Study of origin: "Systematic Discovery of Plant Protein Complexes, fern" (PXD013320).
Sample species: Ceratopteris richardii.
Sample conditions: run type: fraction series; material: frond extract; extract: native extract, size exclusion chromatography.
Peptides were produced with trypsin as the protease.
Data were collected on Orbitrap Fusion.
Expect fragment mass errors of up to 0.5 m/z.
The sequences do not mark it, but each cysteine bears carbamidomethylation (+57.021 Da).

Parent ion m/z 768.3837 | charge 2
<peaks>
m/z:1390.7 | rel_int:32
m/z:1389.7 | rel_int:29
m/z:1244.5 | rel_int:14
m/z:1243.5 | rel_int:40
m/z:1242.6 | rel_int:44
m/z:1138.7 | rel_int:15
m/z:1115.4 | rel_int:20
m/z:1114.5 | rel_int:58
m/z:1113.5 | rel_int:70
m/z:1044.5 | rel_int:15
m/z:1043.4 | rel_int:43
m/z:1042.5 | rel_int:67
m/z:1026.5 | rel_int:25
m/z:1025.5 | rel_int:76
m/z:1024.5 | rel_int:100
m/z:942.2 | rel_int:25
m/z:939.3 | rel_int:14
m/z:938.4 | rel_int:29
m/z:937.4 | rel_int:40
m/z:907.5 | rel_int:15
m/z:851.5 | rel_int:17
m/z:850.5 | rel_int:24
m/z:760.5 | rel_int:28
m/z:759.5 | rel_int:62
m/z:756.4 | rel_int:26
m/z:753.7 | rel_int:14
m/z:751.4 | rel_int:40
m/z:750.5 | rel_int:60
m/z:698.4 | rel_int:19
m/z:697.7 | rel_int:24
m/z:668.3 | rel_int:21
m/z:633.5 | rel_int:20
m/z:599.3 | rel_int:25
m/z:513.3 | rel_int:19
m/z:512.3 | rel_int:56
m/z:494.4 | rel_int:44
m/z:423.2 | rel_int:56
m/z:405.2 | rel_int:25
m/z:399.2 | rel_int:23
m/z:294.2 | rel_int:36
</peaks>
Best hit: (ac)-VEQLSSDQIAEFK, probability 0.99
Modified residues: acetylation on the N-terminus | Calculated mass: 1534.7515 Da | Mass error: +0.9 ppm | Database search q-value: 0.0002 | Observed mass: 1534.753 Da | Order not shown by the fragments: D7-I9
Assigned peaks:
  1024.5 y9
  1025.5 y9 iso1
  1113.5 b10
  1042.5 b9
  759.5 precursor-H2O^2+
  1114.5 b10 iso1
  512.3 b4
  423.2 y3
  494.4 y4
  1242.6 b11
  1043.4 b9 iso1
  1243.5 b11 iso1
  937.4 y8
  294.2 y2
  1389.7 b12
  938.4 y8 iso1
  405.2 y3-H2O
  599.3 b5
  697.7 y12^2+
  850.5 y7
  399.2 b3
  668.3 b6-H2O
  633.5 y11^2+
  513.3 b4 iso1
  851.5 y7 iso1